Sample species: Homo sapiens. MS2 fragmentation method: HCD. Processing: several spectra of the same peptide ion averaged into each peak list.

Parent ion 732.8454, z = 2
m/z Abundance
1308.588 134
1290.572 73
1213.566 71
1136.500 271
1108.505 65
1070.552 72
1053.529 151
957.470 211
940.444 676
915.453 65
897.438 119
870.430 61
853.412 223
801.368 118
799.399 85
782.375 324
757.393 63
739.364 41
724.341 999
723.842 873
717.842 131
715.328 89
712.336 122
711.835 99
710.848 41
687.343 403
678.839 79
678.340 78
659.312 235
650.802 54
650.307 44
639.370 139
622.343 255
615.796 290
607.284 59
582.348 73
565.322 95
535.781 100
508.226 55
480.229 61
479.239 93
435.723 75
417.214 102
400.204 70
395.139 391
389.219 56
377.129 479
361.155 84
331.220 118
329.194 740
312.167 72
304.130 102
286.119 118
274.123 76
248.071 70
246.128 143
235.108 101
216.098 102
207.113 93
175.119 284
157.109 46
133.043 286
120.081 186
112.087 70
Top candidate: FSC[+57.0215]ISAC[+57.0215]GPRPGR
Chance of being right: 0.99
Labelled peaks: y1 (175.119); y3 (329.194); y5 (582.348); y6 (639.370); y7 (799.399); y7^2 (400.204); y8 (870.430); y8^2 (435.723); y9 (957.470); y9^2 (479.239); y10 (1070.552); y10^2 (535.781); y11^2 (615.796); y12^2 (659.312); b2 (235.108); b3 (395.139); b4 (508.226); b10 (1136.500); b12 (1290.572); y1-H2O (157.109); y3-NH3 (312.167); y5-NH3 (565.322); y6-NH3 (622.343); y7-NH3 (782.375); y8-NH3 (853.412); y9-NH3 (940.444); y10-NH3 (1053.529); y11-NH3 (1213.566); y11-NH3^2 (607.284); y12-H2O^2 (650.307); y12-NH3^2 (650.802); b3-H2O (377.129); a2 (207.113); a4 (480.229); a10 (1108.505); precursor-H2O^2 (723.842); internal C[+57.0215]I-CO (246.128); internal SC[+57.0215] (248.071); internal C[+57.0215]I (274.123); internal SC[+57.0215]I (361.155); R-NH3 immonium (112.087); F immonium (120.081); C(cam) immonium (133.043); precursor-H2O^2+i (724.341)